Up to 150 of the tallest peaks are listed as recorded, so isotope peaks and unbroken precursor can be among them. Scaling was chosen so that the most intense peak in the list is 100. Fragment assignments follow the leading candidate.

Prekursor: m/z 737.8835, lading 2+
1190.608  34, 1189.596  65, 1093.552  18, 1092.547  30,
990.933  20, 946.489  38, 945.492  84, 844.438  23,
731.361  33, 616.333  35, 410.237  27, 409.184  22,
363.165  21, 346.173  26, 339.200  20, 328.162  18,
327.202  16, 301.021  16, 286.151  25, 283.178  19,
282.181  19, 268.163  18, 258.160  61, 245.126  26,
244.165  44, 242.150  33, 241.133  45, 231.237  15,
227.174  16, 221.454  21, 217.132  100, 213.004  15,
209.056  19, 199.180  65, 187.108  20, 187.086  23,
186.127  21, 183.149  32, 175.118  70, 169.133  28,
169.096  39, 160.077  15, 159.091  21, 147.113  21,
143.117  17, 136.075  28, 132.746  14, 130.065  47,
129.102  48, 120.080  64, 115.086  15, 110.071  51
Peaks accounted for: y1 +R (175.118), y5 (616.333), y6 +D (731.361), y7 +I (844.438), y8 +T (945.492), y9 +F (1092.547), y10 +P (1189.596), b2 +WV (286.151), a2 (258.160), internal PFT-H2O (328.162), internal PFT (346.173), imm F (120.080), imm W (159.091), y8 M+1 (946.489), y9 M+1 (1093.552), y10 M+1 (1190.608)
Sequence: WVPFTIDEQALR
Confidence: confident, 99%
Molecular formula: C69H103N17O19
Precursor mass error: -6.2 ppm
Cleavages seen: 7 of 11
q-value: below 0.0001
Neutral mass: 1473.752 Da

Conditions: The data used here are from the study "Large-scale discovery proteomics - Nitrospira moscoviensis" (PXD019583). In terms of species, the sample is from Nitrospira moscoviensis. Cleavage enzyme: trypsin. Measured on Q Exactive.